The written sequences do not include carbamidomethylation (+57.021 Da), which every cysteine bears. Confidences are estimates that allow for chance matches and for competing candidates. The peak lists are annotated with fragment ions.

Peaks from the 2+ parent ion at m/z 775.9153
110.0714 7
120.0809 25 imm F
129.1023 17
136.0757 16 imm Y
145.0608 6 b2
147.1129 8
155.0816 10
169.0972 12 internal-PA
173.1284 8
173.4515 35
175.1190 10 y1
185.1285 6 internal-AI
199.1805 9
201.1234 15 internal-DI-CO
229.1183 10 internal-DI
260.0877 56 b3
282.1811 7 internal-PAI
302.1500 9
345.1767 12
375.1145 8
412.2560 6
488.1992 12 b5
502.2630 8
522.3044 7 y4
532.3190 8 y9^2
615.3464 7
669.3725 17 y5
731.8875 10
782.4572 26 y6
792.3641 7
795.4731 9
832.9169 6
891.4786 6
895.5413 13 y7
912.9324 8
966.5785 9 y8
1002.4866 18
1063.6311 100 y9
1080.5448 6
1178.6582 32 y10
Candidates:
1) SGDIDPAILFYLAR (confident)
Mods: none; Chemical formula: C72H111N17O21; Monoisotopic mass: 1549.8140 Da; Error: +1.3 ppm; Explained intensity: 64%; Bond coverage: 10 of 13; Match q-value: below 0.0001; Organism: Sulfurospirillum multivorans; Neutral mass: 1549.816 Da; Order taken from the database: S1-G2, Y11-A13

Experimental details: Species in the dataset: Sulfurospirillum multivorans and Sulfurospirillum cavolei NBRC 109482. Sample conditions: material: cells; extract: crude extract, short SDS gel cleanup. Cleavage enzyme: trypsin. MS/MS on Orbitrap Fusion, fragmentation by HCD.